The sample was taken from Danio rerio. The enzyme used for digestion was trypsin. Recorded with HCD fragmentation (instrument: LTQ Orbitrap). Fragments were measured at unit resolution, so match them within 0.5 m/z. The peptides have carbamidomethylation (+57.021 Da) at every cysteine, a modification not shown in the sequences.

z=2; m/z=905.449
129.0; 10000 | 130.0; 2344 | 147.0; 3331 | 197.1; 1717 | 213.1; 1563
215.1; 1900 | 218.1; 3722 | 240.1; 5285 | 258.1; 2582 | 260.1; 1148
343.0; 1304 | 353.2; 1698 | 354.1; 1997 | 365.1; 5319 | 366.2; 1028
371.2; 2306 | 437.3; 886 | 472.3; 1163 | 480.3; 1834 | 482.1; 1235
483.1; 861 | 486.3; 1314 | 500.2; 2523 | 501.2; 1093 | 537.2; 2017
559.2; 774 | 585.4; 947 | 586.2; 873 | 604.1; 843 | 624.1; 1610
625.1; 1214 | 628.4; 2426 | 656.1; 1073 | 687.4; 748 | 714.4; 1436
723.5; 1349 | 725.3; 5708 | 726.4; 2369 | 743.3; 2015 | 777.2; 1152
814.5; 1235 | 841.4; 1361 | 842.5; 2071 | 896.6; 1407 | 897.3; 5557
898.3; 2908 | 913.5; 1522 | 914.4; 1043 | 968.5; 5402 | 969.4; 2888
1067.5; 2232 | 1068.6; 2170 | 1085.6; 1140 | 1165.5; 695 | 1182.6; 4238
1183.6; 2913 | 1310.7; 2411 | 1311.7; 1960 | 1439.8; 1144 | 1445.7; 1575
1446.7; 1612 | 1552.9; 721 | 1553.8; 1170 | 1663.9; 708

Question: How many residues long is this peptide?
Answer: The peptide is 17 residues long.

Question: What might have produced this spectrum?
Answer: KELEKDVAGDTSGDFAK - 99%

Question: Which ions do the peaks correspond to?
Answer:
129.0  y1-H2O
147.0  y1
218.1  y2
240.1  b2-H2O
258.1  b2
353.2  b3-H2O
354.1  b3-NH3
365.1  y3
366.2  y3 isotope
371.2  b3
472.3  a4
480.3  y4
500.2  b4
501.2  b4 isotope
537.2  y5
628.4  b5
723.5  b14++
725.3  y7
743.3  b6
814.5  a7
841.4  y16++
842.5  b7
896.6  precursor-H2O++
897.3  y9
898.3  y9 isotope
913.5  b8
914.4  b8 isotope
968.5  y10
969.4  y10 isotope
1067.5  y11
1085.6  b10
1165.5  y12-NH3
1182.6  y12
1183.6  y12 isotope
1310.7  y13
1311.7  y13 isotope
1439.8  y14
1445.7  b14
1446.7  b14 isotope
1552.9  y15

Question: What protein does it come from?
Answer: Annexin (anxa2a, Q804G9), residues 151 to 167.

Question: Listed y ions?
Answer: y1, y2, y3, y4, y5, y7, y9, y10, y11, y12, y13, y14, y15 and y16.

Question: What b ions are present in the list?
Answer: b2, b3, b4, b5, b6, b7, b8, b10 and b14.

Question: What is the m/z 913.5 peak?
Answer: The ion b8 accounts for m/z 913.5: the first 8 residues (KELEKDVA), charge 1+.